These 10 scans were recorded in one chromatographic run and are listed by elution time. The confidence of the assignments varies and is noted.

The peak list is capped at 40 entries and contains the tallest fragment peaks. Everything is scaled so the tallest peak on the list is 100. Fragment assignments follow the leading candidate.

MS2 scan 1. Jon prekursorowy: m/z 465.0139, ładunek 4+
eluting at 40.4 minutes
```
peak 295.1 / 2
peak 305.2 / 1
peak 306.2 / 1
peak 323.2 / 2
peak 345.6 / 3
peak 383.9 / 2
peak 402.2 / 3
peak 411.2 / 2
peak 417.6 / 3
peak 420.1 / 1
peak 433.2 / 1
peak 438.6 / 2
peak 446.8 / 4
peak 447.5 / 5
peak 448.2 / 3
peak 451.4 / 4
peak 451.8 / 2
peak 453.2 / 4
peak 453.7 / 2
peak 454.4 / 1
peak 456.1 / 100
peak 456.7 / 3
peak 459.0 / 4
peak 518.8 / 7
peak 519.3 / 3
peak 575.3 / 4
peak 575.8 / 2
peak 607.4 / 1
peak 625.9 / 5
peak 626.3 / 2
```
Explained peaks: 451.4 [y1]
Rank 1: [TMTpro]-QSSTLEDQGRK[TMTpro]
ID confidence: 90%
Lower-ranked matches: n/a
Mods: a TMTpro tag on the N-terminus and a TMTpro tag on K11
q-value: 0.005
Taxon: Streptomyces formicae
Order not shown by the fragments: Q1-R10

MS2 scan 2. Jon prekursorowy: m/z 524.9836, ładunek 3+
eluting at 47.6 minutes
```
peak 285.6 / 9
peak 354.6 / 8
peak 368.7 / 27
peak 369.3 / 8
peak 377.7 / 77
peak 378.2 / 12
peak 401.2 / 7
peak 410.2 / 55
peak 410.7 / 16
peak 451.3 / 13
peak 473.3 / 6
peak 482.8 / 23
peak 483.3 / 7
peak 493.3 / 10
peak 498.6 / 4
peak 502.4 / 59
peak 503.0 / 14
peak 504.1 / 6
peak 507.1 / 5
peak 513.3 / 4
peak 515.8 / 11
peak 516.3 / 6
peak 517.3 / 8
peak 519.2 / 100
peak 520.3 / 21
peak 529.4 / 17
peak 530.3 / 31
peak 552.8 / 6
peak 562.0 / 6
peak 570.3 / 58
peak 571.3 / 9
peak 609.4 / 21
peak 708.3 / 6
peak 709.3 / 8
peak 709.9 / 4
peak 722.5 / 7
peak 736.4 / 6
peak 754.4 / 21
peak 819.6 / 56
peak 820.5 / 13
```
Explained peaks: 451.3 [y1]; 609.4 [y3]; 722.5 [y4]; 819.6 [y5]; 410.2 [y5²⁺]; 502.4 [y7²⁺]; 570.3 [b3]; 285.6 [b3²⁺]; 754.4 [b5]; 377.7 [b5²⁺]; 482.8 [b7²⁺]; 401.2 [y5-H2O²⁺]; 493.3 [y7-H2O²⁺]; 736.4 [b5-H2O]; 368.7 [b5-H2O²⁺]; 517.3 [b8-H2O²⁺]; 552.8 [b9-H2O²⁺]; 519.2 [parent-H2O³⁺]; 571.3 [b3 iso1]; 820.5 [y5 iso1]
Rank 1: [TMTpro]-GAHPSPLSAK[TMTpro]
ID confidence: 99%
Lower-ranked matches: n/a
Mods: a TMTpro tag on the N-terminus and a TMTpro tag on K10
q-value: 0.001
Taxon: Streptomyces formicae
Order not shown by the fragments: G1-H3, P4-S5, S8-A9

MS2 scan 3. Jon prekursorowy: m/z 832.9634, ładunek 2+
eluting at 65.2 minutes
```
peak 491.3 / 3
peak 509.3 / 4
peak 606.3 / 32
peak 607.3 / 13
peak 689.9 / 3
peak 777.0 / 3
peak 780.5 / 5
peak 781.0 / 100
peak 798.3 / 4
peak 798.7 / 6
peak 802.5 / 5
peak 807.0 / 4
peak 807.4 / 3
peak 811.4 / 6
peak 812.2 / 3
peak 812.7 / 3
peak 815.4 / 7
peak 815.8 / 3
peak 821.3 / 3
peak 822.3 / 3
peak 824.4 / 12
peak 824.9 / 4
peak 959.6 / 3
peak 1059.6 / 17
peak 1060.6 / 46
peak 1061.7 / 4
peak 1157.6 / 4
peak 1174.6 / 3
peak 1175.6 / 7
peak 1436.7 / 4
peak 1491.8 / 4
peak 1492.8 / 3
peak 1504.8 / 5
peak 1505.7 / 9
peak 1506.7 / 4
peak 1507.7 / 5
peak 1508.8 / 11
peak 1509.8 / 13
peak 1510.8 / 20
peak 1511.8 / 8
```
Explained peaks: 1059.6 [y10]; 1174.6 [y11]; 491.3 [b2]; 606.3 [b3]; 1157.6 [y11-NH3]; 802.5 [b5-H2O]; 607.3 [b3 iso1]
Rank 1: [TMTpro]-GEDTISVTGNVLR
ID confidence: 60%
Lower-ranked matches: something else, 40%

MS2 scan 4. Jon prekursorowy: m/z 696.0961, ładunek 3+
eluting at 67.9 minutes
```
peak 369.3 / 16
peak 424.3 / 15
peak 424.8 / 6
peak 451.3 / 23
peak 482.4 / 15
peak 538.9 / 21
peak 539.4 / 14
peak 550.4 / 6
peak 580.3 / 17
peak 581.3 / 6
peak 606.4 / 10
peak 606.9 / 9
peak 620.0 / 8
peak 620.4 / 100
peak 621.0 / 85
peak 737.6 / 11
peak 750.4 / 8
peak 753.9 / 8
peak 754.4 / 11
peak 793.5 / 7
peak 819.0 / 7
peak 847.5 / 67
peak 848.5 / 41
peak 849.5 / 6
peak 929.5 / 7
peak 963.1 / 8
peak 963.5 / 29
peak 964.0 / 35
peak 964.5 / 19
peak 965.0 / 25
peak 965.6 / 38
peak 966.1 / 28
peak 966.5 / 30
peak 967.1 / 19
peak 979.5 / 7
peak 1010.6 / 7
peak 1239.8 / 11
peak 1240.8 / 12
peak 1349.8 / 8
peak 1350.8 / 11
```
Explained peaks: 451.3 [y1]; 580.3 [y2]; 750.4 [y4]; 847.5 [y5]; 424.3 [y5²⁺]; 1010.6 [y6]; 1349.8 [y9]; 737.6 [b1]; 369.3 [b1²⁺]; 963.5 [b3]; 482.4 [b3²⁺]; 538.9 [b4²⁺]; 1239.8 [b5]; 620.4 [b5²⁺]; 754.4 [b8²⁺]; 819.0 [b9²⁺]; 581.3 [y2 iso1]; 848.5 [y5 iso1]
Rank 1: [TMTpro]-K[TMTpro]PELYPGIEK[TMTpro]
ID confidence: 99%
Lower-ranked matches: n/a
Mods: a TMTpro tag on the N-terminus, a TMTpro tag on K1 and a TMTpro tag on K10
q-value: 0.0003
Taxon: Streptomyces formicae
Order not shown by the fragments: P2-E3, G7-I8

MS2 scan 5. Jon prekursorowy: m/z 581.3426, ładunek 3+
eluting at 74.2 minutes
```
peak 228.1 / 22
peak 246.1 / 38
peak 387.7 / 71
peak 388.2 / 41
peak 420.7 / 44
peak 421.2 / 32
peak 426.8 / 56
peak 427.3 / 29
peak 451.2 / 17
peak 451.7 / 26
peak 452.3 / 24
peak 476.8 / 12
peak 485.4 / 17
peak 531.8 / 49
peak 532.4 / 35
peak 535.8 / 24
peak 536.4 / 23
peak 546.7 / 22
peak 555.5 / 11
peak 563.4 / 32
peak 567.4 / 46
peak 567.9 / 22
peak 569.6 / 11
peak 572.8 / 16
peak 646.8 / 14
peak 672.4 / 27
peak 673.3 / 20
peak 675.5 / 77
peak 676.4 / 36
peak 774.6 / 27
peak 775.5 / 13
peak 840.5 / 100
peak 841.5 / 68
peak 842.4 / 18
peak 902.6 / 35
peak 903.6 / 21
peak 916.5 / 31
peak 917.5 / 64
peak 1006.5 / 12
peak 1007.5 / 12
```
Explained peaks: 672.4 [y6]; 840.5 [y8]; 420.7 [y8²⁺]; 675.5 [b4]; 774.6 [b5]; 902.6 [b6]; 535.8 [b8²⁺]; 676.4 [b4 iso1]; 775.5 [b5 iso1]; 841.5 [y8 iso1]; 903.6 [b6 iso1]
Rank 1: [TMTpro]-LSGIVQPAPLTADR
ID confidence: 90%
Lower-ranked matches: n/a
Mods: a TMTpro tag on the N-terminus
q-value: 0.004
Order not shown by the fragments: L1-I4, P7-A8, P9-R14

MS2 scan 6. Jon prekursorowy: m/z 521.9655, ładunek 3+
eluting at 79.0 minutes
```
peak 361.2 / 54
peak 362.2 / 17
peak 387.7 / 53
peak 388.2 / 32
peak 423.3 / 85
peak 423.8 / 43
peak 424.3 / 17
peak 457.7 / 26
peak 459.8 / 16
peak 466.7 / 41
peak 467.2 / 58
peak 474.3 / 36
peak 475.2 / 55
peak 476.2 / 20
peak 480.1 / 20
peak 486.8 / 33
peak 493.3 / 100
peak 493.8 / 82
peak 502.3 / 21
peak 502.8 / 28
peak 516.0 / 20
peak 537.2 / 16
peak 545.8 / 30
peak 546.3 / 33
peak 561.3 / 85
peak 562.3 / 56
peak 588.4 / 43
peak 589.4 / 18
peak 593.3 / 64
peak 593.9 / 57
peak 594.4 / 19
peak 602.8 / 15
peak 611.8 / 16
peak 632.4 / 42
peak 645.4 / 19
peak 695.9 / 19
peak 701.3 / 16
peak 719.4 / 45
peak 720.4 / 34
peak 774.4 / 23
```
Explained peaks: 361.2 [y2]; 474.3 [y3]; 561.3 [y4]; 632.4 [y5]; 719.4 [y6]; 475.2 [b2]; 588.4 [b3]; 645.4 [b4]; 774.4 [b5]; 423.3 [b6²⁺]; 467.2 [b7²⁺]; 502.3 [b8²⁺]; 602.8 [b10²⁺]; 695.9 [b11²⁺]; 701.3 [y6-H2O]; 457.7 [b7-H2O²⁺]; 516.0 [parent-H2O³⁺]; 362.2 [y2 iso1]; 476.2 [b2 iso1]; 589.4 [b3 iso1]
Rank 1: [TMTpro]-AVIGEASASLWR
ID confidence: 99%
Lower-ranked matches: n/a
Mods: a TMTpro tag on the N-terminus
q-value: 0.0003
Taxon: Streptomyces formicae
Order not shown by the fragments: A1-V2

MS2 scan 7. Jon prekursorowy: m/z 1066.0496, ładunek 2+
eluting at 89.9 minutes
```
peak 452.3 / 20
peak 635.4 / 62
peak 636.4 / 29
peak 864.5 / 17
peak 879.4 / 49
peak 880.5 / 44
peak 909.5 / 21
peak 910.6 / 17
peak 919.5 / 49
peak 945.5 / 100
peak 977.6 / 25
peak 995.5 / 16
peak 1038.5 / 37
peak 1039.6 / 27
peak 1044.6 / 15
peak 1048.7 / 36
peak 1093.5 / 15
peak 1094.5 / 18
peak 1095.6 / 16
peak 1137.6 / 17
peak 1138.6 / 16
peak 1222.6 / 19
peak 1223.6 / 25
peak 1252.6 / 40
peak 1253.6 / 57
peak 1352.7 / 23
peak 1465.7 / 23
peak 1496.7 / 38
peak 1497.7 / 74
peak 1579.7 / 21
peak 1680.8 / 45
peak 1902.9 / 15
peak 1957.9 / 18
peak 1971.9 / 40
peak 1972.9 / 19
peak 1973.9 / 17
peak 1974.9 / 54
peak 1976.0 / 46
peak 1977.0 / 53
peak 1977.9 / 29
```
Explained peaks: 635.4 [y5]; 879.4 [y7]; 1093.5 [y9]; 1222.6 [y10]; 452.3 [b1]; 909.5 [b5]; 1038.5 [b6]; 1137.6 [b7]; 1252.6 [b8]; 1496.7 [b10]; 636.4 [y5 iso1]; 1039.6 [b6 iso1]
Rank 1: [TMTpro]-FTNLEEVDEDYIALR
ID confidence: 90%
Lower-ranked matches: n/a
Mods: a TMTpro tag on the N-terminus
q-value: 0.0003
Taxon: Streptomyces formicae
Order not shown by the fragments: T2-E5, E9-D10, Y11-R15

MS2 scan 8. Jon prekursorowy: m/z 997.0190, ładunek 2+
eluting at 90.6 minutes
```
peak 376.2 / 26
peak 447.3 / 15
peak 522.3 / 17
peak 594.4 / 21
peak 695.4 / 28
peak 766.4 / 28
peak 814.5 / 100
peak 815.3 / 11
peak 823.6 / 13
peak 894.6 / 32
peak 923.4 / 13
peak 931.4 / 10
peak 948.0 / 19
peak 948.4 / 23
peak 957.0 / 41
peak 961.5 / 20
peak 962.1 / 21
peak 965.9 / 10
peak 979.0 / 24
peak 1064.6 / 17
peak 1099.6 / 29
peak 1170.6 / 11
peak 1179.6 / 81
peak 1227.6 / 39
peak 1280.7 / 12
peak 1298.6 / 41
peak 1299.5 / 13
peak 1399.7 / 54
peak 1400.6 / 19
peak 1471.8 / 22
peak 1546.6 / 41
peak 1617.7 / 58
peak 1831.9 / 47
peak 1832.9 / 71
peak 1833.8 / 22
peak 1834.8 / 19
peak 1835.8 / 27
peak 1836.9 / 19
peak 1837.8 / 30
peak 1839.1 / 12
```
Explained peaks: 522.3 [y4]; 814.5 [y6]; 1099.6 [y9]; 1170.6 [y10]; 1227.6 [y11]; 1298.6 [y12]; 1399.7 [y13]; 1546.6 [y14]; 1617.7 [y15]; 376.2 [b1]; 447.3 [b2]; 594.4 [b3]; 695.4 [b4]; 766.4 [b5]; 823.6 [b6]; 894.6 [b7]; 1064.6 [b9]; 1179.6 [b10]; 1471.8 [b12]; 1280.7 [y12-H2O]; 815.3 [y6 iso1]; 1299.5 [y12 iso1]; 1400.6 [y13 iso1]
Rank 1: [TMTpro]-AAFTAGAGIDYESFLR
ID confidence: 99%
Lower-ranked matches: n/a
Mods: a TMTpro tag on the N-terminus
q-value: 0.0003
Taxon: Streptomyces formicae
Order not shown by the fragments: G8-I9, Y11-E12, S13-R16

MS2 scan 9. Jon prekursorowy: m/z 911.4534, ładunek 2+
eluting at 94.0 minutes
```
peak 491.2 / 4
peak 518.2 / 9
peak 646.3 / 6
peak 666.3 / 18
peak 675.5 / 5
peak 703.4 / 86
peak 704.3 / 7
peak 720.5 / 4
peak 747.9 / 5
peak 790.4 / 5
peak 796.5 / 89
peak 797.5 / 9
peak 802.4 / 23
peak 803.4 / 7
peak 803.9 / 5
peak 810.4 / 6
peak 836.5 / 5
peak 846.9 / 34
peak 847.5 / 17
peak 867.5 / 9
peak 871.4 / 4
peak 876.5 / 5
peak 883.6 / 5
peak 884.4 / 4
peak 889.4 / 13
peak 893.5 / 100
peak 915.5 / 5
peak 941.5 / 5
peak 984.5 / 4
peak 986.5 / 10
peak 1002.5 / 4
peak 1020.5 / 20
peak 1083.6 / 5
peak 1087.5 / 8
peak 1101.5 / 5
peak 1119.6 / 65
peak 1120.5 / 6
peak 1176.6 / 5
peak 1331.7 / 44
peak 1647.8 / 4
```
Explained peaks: 518.2 [y4]; 646.3 [y5]; 703.4 [y6]; 802.4 [y7]; 915.5 [y8]; 986.5 [y9]; 1087.5 [y10]; 1331.7 [y12]; 666.3 [y12²⁺]; 747.9 [y13²⁺]; 796.5 [y14²⁺]; 846.9 [y15²⁺]; 491.2 [b4]; 836.5 [b7]; 1020.5 [b9]; 1119.6 [b10]; 1176.6 [b11]; 1647.8 [b15]; 889.4 [b8-H2O]; 1002.5 [b9-H2O]; 1101.5 [b10-H2O]; 704.3 [y6 iso1]; 803.4 [y7 iso1]; 1120.5 [b10 iso1]
Rank 1: [Acetyl]-STPYPFTALVGQDDLR
ID confidence: 99%
Lower-ranked matches: n/a
Mods: acetylation on the N-terminus
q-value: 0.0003
Taxon: Streptomyces formicae
Order not shown by the fragments: P5-F6, D13-L15

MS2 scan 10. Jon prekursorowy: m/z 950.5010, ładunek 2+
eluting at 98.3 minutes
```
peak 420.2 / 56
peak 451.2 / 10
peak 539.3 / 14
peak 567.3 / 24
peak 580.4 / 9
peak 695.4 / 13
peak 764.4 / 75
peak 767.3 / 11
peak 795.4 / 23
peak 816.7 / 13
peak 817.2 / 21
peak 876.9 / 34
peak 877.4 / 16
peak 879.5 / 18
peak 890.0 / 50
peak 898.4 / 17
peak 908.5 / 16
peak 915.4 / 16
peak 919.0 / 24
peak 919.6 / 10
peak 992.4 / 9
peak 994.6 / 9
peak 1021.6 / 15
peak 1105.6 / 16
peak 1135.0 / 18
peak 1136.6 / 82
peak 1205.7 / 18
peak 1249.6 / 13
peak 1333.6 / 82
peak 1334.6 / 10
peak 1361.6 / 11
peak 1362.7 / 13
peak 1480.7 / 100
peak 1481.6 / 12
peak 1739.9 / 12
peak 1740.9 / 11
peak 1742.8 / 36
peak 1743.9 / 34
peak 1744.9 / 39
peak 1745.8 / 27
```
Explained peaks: 764.4 [y6]; 879.5 [y7]; 992.4 [y8]; 1105.6 [y9]; 1333.6 [y11]; 1480.7 [y12]; 420.2 [b1]; 567.3 [b2]; 795.4 [b4]; 908.5 [b5]; 1021.6 [b6]; 1136.6 [b7]; 1249.6 [b8]; 539.3 [a2]; 767.3 [a4]; 1334.6 [y11 iso1]; 1481.6 [y12 iso1]
Rank 1: [TMTpro]-DFPMLIDLYQQGR
ID confidence: 99%
Lower-ranked matches: n/a
Mods: a TMTpro tag on the N-terminus
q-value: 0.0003
Taxon: Streptomyces formicae
Order not shown by the fragments: P3-M4, Y9-R13

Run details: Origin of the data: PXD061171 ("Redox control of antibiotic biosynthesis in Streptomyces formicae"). Source organism: Streptomyces formicae. Biomass from SFM agar (5 days, cellophane) lysed in SDS, chloroform/methanol precipitation, trypsin digestion in SDC, TMT16plex labelling, pooled, high-pH reversed-phase fractionation, LC-MS/MS on Orbitrap Eclipse. The sample was digested using trypsin. Fragmentation was carried out by CID, with Orbitrap Eclipse as the instrument. Fragment m/z values are accurate only to about 0.5.